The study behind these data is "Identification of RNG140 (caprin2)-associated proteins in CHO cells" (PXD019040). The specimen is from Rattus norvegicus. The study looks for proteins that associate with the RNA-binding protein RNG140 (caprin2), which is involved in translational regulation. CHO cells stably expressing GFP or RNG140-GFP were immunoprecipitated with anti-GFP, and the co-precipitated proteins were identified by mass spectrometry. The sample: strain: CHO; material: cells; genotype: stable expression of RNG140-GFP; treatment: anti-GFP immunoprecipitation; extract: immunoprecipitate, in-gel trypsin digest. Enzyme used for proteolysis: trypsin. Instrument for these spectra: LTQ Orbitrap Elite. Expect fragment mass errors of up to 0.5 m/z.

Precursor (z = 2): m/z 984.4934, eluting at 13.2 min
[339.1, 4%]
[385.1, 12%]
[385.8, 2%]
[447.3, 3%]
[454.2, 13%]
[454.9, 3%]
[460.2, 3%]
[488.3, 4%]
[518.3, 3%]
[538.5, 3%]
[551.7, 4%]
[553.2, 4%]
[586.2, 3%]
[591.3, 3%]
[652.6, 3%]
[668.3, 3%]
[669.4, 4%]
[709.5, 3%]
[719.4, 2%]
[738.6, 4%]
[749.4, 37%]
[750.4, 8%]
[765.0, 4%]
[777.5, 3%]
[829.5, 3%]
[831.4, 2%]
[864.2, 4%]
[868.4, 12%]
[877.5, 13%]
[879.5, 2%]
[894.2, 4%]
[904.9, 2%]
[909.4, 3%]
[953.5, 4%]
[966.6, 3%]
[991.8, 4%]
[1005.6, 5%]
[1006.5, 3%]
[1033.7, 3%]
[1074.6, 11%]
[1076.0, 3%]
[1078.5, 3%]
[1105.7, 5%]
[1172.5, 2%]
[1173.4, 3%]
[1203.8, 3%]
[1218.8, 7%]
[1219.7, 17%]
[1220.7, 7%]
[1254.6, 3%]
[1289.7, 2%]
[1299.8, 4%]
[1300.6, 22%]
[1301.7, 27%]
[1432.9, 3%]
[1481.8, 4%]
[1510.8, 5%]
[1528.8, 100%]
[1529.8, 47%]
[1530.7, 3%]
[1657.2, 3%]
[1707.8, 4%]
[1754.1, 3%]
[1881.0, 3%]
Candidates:
- DVPKPMPQ(deam)PIDSSSPFPK (confidence 95%)
PTMs: deamidation on Q8
Molecular formula: C89H138N20O28S
Mass error: +0.6 ppm
Matched intensity: 61%
Backbone bonds with an ion: 7 of 17
From protein: Caprin family member 2 (Caprin2, A0ABK0M449)
Position in protein: 592-609
Species: Rattus norvegicus
Order not shown by the fragments: D1-V2, P3-K4, P5-M6, P9-D11, P15-K18
Matched peaks: [(488.3, "y4"), (668.3, "b6"), (749.4, "y7"), (750.4, "y7 iso1"), (765.0, "y14^2+"), (868.4, "y16-18^2+"), (877.5, "b8-17"), (1074.6, "y10"), (1203.8, "y11"), (1219.7, "b11"), (1220.7, "b11 iso1"), (1289.7, "b12-17"), (1300.6, "y12"), (1510.8, "y14-18"), (1528.8, "y14"), (1529.8, "y14 iso1"), (1707.8, "b16-17"), (1754.1, "y16")]